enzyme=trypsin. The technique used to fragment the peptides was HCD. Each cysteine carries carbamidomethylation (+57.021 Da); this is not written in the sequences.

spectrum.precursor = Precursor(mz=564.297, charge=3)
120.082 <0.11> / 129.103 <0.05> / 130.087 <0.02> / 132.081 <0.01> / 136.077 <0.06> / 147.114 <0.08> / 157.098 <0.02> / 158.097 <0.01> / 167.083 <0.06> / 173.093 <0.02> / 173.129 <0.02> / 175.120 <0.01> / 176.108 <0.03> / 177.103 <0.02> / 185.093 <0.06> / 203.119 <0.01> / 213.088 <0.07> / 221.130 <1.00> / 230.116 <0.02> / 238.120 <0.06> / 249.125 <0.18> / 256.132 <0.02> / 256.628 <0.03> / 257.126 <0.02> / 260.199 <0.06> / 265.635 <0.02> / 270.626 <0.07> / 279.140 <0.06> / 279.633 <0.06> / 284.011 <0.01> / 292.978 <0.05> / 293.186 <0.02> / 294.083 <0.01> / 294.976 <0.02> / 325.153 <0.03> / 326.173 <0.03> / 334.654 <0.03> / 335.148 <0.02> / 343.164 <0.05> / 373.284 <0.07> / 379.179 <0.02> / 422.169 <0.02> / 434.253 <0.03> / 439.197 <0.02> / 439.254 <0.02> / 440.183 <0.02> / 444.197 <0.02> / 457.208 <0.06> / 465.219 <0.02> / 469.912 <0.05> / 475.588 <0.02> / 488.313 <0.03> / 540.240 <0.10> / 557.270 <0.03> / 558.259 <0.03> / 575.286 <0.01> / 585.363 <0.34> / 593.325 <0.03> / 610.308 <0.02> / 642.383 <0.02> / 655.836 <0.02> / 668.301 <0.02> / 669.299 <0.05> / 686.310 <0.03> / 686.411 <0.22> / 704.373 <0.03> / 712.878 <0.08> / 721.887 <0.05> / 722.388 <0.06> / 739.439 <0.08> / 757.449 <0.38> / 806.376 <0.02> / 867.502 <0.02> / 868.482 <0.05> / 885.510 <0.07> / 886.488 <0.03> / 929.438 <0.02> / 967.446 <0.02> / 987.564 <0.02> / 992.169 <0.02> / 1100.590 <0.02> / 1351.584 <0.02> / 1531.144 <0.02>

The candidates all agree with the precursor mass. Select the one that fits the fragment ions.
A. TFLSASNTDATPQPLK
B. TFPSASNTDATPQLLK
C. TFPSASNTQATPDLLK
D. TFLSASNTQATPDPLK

TFPSASNTQATPDLLK, listed as C. Matched b and y fragment ions: 4 for A, 8 for B, 13 for C and 4 for D.

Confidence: 99%
Explained peaks: Imm-F (120.082), y1-18 (129.103), y1-17 (130.087), y1 (147.114), internal-PS-28 (157.098), internal-PS-18 (167.083), internal-AT (173.093), internal-PS (185.093), internal-PD (213.088), a2 (221.130), internal-TQ (230.116), internal-PSA-18 (238.120), b2 (249.125), internal-PSA (256.132), y2 (260.199), y5^2 (293.186), internal-PDL (326.173), internal-PSAS (343.164), y3 (373.284), y8-18^2 (434.253), internal-PSASN (457.208), y4 (488.313), internal-PSASNT (558.259), y5 (585.363), y6 (686.411), y14-18^2 (712.878), y14^2 (721.887), y14^2 isotope (722.388), y7-18 (739.439), y7 (757.449), b8 (806.376), y8-18 (867.502), y8-17 (868.482), y8 (885.510), y10 (1100.590)